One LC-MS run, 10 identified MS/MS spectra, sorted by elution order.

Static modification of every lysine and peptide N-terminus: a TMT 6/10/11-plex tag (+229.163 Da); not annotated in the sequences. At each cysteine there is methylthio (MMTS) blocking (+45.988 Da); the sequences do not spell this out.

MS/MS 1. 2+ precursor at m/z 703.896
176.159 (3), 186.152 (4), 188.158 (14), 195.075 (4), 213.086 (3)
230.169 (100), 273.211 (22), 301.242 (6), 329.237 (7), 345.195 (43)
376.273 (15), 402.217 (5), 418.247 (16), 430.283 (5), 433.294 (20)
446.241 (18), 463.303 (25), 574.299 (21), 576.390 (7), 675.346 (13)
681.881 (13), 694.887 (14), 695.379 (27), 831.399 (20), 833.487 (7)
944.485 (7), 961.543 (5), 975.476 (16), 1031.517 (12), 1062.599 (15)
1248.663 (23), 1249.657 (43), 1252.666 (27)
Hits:
1) DTQEQLSK, probability 0.99
Order not shown by the fragments: E4-Q5
Fragment assignments:
230.169  cleaved tag
345.195  b1
376.273  y1
418.247  a2
446.241  b2
463.303  y2
574.299  b3
576.390  y3
694.887  precursor-18^2+
695.379  precursor-17^2+
831.399  b5
833.487  y5
944.485  b6
961.543  y6
1031.517  b7
1062.599  y7

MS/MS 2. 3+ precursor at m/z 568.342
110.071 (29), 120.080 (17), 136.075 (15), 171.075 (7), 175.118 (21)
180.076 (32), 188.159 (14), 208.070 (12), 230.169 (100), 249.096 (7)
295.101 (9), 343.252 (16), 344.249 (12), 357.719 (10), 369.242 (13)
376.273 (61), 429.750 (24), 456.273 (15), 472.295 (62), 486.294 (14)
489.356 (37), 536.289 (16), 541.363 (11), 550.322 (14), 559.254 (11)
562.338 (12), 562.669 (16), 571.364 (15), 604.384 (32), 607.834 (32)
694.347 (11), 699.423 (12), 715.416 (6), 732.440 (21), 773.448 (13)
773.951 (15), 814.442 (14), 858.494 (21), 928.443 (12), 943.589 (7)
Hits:
1) RSIGTGGIQDLK, probability 0.90
Order not shown by the fragments: R1-G7
Fragment assignments:
230.169  cleaved tag
357.719  y4-18^2+
376.273  y1
429.750  b7^2+
456.273  b2-17
486.294  b8^2+
489.356  y2
550.322  b9^2+
562.338  precursor-18^3+
562.669  precursor-17^3+
604.384  y3
607.834  b10^2+
715.416  y4-17
732.440  y4
858.494  b7

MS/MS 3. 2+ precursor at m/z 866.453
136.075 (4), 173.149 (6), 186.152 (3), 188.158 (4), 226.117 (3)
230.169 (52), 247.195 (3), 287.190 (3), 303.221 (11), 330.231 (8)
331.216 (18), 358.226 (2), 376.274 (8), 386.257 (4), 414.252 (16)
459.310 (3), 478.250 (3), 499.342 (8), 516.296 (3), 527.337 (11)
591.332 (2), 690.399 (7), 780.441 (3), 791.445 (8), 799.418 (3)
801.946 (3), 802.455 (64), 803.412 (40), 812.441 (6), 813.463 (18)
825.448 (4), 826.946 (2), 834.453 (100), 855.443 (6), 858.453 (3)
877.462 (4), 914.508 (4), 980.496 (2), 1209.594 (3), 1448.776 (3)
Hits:
1) TM(ox)LYTPQEM(ox)K, probability 0.90
Order not shown by the fragments: Y4-T5, P6-E8
Fragment assignments:
136.075  imm Y
230.169  cleaved tag
303.221  a1
331.216  b1
376.274  y1
414.252  b2-64
459.310  y2-64
478.250  b2
527.337  b3-64
591.332  b3
690.399  b4-64
791.445  b5-64
813.463  y5-64
834.453  precursor-64^2+
855.443  b5
877.462  y5
914.508  y6-64
1209.594  b8

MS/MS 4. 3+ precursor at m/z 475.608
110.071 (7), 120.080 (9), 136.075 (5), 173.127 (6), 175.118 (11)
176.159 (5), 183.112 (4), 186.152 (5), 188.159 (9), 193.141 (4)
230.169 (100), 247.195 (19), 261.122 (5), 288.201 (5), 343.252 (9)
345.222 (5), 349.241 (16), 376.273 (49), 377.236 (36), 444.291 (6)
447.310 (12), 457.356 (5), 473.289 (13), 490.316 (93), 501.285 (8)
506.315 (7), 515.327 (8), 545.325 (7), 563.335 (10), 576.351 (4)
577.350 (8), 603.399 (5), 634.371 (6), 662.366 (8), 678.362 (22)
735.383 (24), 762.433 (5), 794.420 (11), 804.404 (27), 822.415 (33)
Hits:
1) FVSDGSINK, probability 0.99
Order not shown by the fragments: V2-S3
Fragment assignments:
120.080  imm F
230.169  cleaved tag
349.241  a1
376.273  y1
377.236  b1
473.289  y2-17
490.316  y2
545.325  b3-18
563.335  b3
603.399  y3
678.362  b4
735.383  b5
794.420  a6
804.404  b6-18
822.415  b6

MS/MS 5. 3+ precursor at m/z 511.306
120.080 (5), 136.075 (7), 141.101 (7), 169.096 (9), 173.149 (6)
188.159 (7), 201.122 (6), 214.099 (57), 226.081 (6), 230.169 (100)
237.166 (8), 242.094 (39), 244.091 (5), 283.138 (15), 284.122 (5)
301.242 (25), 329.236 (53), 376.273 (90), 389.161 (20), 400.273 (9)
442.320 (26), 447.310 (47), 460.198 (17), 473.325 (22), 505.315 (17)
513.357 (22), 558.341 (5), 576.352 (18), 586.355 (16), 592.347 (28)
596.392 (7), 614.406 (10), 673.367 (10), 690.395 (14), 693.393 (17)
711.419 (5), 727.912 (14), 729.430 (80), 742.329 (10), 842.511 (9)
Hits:
1) VIATDINEAK, probability 0.99
Order not shown by the fragments: none
Fragment assignments:
226.081  int NE-18
230.169  cleaved tag
244.091  int NE
301.242  a1
329.236  b1
376.273  y1
442.320  b2
447.310  y2
513.357  b3
558.341  y3-18
576.352  y3
596.392  b4-18
614.406  b4
673.367  y4-17
690.395  y4
711.419  b5-18
729.430  b5
842.511  b6

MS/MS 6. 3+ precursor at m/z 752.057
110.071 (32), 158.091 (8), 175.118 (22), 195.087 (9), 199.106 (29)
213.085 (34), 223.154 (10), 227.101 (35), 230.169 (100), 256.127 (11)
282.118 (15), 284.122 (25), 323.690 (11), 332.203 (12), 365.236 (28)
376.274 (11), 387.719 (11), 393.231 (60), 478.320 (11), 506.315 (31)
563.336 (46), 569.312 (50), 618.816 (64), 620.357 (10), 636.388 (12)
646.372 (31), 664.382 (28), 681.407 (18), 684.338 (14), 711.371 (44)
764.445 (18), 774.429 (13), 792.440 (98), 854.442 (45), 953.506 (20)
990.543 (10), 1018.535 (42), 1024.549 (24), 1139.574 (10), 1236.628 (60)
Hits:
1) YLGTQPEPDAVGLDSGHIR, probability 0.99
Order not shown by the fragments: P6-E7, G12-L13, S15-I18
Fragment assignments:
110.071  imm H
158.091  y1-17
175.118  y1
195.087  int GH
199.106  int PE-28
213.085  int PD
227.101  int PE
230.169  cleaved tag
282.118  int SGH
284.122  int PDA
365.236  a1
393.231  b1
478.320  a2
506.315  b2
563.336  b3
569.312  y5
618.816  y12^2+
636.388  a4
646.372  b4-18
664.382  b4
684.338  y6
764.445  a5
774.429  b5-18
792.440  b5
854.442  y8
953.506  y9
990.543  a7
1018.535  b7
1024.549  y10
1139.574  y11
1236.628  y12

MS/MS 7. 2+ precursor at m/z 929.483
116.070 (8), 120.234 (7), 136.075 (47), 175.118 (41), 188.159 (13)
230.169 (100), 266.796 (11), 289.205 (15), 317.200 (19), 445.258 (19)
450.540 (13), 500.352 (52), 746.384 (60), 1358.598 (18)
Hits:
1) SQVSDYGNYDIIVR, probability 0.90
Order not shown by the fragments: V3-D5, Y6-D10, I11-V13
Fragment assignments:
136.075  imm Y
175.118  y1
230.169  cleaved tag
289.205  a1
317.200  b1
445.258  b2
500.352  y4
746.384  b5
1358.598  b10

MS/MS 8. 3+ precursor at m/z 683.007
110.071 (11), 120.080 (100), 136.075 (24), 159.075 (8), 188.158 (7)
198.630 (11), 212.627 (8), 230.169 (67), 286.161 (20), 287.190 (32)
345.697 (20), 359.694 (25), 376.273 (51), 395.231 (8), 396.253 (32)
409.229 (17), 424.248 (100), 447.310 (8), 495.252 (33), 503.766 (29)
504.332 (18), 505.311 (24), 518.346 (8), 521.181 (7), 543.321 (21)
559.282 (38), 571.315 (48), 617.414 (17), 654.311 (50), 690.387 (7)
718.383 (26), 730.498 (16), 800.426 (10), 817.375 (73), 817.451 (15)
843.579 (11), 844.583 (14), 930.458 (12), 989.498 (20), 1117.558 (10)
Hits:
1) GHFFVGDQIYCEK, probability 0.99
Order not shown by the fragments: G6-D7
Fragment assignments:
110.071  imm H
120.080  imm F
136.075  imm Y
212.627  b2^2+
230.169  cleaved tag
286.161  b3^2+
287.190  b1
359.694  b4^2+
376.273  y1
396.253  a2
409.229  b5^2+
424.248  b2
495.252  b7^2+
505.311  y2
543.321  a3
559.282  b8^2+
571.315  b3
654.311  y3
690.387  a4
718.383  b4
817.375  y4
817.451  b5
930.458  y5
989.498  b7
1117.558  b8

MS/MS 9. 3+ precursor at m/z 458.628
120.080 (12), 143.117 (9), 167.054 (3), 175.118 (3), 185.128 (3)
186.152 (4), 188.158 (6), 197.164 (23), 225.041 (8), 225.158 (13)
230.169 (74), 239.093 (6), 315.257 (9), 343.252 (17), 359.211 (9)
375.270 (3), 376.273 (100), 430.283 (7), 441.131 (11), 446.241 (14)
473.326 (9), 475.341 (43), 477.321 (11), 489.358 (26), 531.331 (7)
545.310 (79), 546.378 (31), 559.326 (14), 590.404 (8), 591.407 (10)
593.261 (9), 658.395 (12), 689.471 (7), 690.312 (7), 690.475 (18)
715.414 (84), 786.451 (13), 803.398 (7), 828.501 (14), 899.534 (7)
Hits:
1) ISDLGLAVK, probability 0.99
Order not shown by the fragments: none
Fragment assignments:
185.128  int LA
230.169  cleaved tag
315.257  a1
343.252  b1
376.273  y1
430.283  b2
475.341  y2
545.310  b3
546.378  y3
658.395  b4
715.414  b5
828.501  b6
899.534  b7

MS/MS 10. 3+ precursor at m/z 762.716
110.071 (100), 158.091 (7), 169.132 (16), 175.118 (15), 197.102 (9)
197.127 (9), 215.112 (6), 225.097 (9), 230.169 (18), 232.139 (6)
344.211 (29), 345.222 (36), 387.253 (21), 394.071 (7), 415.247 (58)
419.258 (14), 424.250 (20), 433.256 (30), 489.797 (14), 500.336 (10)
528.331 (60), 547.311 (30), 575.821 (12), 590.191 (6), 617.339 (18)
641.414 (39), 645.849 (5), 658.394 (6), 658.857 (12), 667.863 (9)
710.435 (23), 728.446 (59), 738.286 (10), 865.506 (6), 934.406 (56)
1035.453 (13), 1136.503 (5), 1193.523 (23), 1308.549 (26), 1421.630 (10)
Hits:
1) NALISHLDGTTPVCEDIGR, probability 0.99
Order not shown by the fragments: P12-V13, C14-D16
Fragment assignments:
110.071  imm H
158.091  y1-17
169.132  int PV-28
175.118  y1
197.102  int SH-28
197.127  int PV
215.112  y2-17
225.097  int SH
230.169  cleaved tag
232.139  y2
344.211  b1
345.222  y3
387.253  a2
394.071  int CED
415.247  b2
424.250  b6-18^2+
433.256  b6^2+
489.797  b7^2+
500.336  a3
528.331  b3
547.311  b8^2+
575.821  b9^2+
590.191  int PVCED
617.339  b10-18^2+
641.414  b4
667.863  b11-18^2+
710.435  b5-18
728.446  b5
738.286  y6
865.506  b6
934.406  y8
1035.453  y9
1136.503  y10
1193.523  y11
1308.549  y12
1421.630  y13

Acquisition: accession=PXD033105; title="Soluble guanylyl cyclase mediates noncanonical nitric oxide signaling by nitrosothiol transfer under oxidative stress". The study's record names Mus musculus and Rattus norvegicus. Proteolytic enzyme: trypsin. Mass spectrometer: Q Exactive HF.